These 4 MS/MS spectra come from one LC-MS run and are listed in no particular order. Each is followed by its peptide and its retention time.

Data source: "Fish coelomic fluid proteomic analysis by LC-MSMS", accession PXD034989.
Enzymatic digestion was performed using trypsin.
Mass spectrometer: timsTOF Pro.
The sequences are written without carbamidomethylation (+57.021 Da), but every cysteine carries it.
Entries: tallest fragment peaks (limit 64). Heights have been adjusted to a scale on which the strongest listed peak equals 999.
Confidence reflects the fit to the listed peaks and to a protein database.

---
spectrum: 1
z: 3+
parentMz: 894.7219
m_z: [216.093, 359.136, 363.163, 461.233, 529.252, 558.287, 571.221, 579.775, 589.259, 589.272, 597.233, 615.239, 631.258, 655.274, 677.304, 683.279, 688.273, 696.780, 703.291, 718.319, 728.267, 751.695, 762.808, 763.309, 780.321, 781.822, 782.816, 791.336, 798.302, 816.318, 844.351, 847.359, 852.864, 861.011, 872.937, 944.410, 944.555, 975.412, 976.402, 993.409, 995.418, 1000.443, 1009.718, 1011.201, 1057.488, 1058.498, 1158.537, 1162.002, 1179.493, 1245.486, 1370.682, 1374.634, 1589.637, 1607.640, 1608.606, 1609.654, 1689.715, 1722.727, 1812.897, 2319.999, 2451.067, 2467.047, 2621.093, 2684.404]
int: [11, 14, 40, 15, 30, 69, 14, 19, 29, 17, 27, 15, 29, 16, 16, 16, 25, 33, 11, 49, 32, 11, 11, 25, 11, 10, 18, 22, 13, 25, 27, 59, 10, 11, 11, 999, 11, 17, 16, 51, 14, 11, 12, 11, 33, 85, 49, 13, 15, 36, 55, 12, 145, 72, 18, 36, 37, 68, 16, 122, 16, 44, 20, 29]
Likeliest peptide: SQFPESWMWEDTTLPECPAQDK, high, 99%
Fragment matches: {"b3": 363.16, "y4": 461.23, "y9²⁺": 529.25, "y5": 558.29, "y10²⁺": 579.78, "b5": 589.26, "int. PECPAQ": 683.28, "y6": 718.32, "b7-H2O": 844.35, "y7": 847.36, "y8": 944.41, "b8-H2O": 975.41, "b8": 993.41, "y16-NH3²⁺": 995.42, "y9": 1057.49, "y10": 1158.54, "b9": 1179.49, "y12": 1374.63, "b13-H2O": 1607.64, "b13-NH3": 1608.61, "y14": 1689.72, "y19": 2320.00, "y20": 2467.05}
tR = 83.2 min

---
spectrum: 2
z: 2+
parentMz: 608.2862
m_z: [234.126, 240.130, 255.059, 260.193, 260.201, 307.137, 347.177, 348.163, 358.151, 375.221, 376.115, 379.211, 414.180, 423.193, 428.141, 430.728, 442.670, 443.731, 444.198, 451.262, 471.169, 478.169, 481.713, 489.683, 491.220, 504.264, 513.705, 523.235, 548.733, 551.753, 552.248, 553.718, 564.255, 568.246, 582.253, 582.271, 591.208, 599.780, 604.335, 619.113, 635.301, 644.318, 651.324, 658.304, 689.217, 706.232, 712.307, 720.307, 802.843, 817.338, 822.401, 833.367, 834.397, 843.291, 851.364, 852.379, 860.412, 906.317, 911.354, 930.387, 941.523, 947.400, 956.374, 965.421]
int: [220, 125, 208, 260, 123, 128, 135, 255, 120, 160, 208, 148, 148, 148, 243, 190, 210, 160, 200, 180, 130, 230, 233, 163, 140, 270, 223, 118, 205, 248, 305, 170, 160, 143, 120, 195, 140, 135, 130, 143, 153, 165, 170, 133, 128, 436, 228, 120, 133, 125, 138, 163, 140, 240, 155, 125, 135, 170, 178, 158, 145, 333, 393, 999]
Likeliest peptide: LHNTDMEDIK, high, 99%
Fragment matches: {"y2": 260.19, "b3-H2O": 347.18, "b3-NH3": 348.16, "y3": 375.22, "int. DME": 376.12, "y4": 504.26, "y9²⁺": 551.75, "prec-NH3²⁺": 599.78, "y5": 635.30, "b6": 712.31, "y7-H2O": 833.37, "y8-H2O": 947.40, "b8": 956.37, "y8": 965.42}
tR = 15.7 min

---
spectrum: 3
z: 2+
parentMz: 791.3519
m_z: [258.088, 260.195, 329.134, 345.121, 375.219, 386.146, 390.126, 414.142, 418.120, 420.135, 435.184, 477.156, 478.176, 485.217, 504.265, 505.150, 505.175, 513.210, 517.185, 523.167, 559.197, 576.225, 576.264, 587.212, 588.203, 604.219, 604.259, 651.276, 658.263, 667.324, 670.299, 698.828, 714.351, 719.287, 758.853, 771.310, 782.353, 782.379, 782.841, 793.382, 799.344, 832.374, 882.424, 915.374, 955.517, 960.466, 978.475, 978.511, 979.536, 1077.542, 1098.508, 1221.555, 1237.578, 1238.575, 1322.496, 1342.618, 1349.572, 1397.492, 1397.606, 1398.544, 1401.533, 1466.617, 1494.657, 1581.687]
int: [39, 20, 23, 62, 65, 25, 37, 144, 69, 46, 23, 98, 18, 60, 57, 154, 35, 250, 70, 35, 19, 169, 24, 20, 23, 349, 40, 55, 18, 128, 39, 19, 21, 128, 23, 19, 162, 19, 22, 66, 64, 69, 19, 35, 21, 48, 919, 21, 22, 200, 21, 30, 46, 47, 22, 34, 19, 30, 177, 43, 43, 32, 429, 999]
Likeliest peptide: SPCCVPVDYEDLK, high, 99%
Fragment matches: {"int. PC": 258.09, "y2": 260.20, "b3": 345.12, "y3": 375.22, "int. PCC": 418.12, "int. CCV": 420.14, "a4": 477.16, "y4": 504.27, "b4": 505.15, "int. PCCV": 517.19, "int. DYED": 523.17, "a5": 576.23, "b5": 604.22, "int. PVDYE": 604.26, "y5": 667.32, "int. PVDYED": 719.29, "y6": 782.35, "prec-NH3²⁺": 782.84, "b8": 915.37, "y8-H2O": 960.47, "y8": 978.48, "y9": 1077.54, "y10": 1237.58, "y10 isotope": 1238.58, "b11": 1322.50, "y11": 1397.61, "y12": 1494.66, "prec": 1581.69}
tR = 52.5 min

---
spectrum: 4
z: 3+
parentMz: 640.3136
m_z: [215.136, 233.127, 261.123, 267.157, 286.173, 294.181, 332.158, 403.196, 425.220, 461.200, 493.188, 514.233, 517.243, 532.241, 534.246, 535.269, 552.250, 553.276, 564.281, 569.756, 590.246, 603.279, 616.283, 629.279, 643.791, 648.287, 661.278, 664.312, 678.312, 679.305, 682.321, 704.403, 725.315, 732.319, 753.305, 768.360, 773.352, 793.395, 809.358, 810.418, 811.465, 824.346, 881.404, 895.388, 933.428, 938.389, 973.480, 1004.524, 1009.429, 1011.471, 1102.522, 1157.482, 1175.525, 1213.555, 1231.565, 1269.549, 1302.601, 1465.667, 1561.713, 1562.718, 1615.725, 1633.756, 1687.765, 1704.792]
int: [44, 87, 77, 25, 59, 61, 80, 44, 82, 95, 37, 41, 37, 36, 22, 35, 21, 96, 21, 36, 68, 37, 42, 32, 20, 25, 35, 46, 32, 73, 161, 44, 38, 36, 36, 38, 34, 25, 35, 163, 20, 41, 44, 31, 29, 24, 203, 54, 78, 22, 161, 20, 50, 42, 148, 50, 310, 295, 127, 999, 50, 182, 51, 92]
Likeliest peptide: TLAAPYAEEYKEQMFK, high, 99%
Fragment matches: {"b2": 215.14, "int. PY-CO": 233.13, "int. PY": 261.12, "b3": 286.17, "y2": 294.18, "int. APY": 332.16, "int. AAPY": 403.20, "y3": 425.22, "int. PYAE": 461.20, "int. KEQM": 517.24, "y4-H2O": 535.27, "y4": 553.28, "int. PYAEE": 590.25, "y9²⁺": 616.28, "y5-H2O": 664.31, "y5": 682.32, "int. PYAEEY": 753.31, "y12-NH3²⁺": 773.35, "y6-NH3": 793.40, "y6": 810.42, "y7": 973.48, "y8": 1102.52, "y9-H2O": 1213.56, "y9": 1231.57, "y10": 1302.60, "y11": 1465.67, "y12": 1562.72, "y13": 1633.76, "y14-NH3": 1687.77, "y14": 1704.79}
tR = 56.6 min